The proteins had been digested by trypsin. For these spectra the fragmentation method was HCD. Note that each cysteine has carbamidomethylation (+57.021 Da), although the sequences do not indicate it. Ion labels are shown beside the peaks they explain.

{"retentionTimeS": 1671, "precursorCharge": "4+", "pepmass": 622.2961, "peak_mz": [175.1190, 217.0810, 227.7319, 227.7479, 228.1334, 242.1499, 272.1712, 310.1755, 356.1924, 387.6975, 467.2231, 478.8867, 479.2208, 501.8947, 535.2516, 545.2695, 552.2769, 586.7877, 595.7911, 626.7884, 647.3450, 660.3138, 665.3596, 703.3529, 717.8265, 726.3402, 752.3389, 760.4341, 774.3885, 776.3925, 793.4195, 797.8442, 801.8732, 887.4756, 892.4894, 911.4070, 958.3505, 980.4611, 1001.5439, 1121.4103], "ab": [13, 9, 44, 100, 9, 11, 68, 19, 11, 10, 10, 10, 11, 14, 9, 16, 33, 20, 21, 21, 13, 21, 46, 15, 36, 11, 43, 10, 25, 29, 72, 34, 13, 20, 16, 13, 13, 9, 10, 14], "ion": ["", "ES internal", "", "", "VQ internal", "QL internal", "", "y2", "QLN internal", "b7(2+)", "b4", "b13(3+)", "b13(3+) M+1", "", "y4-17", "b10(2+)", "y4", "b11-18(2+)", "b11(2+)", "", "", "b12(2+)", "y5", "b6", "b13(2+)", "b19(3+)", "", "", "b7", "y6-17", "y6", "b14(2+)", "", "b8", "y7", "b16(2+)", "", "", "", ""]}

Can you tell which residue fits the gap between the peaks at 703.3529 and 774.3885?
The distance between the peaks is 71.0356, which fits the residue mass of alanine (A), 71.0371.

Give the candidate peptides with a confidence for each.
IESHHVAISDTEDCVQLNQYK
Certainty: 99%
Other candidates: nothing close

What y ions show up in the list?
y2, y4, y5, y6 and y7.

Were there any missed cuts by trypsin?
There are none.

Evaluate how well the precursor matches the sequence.
Calculation gives m/z 622.2959, hence an error of +0.4 ppm.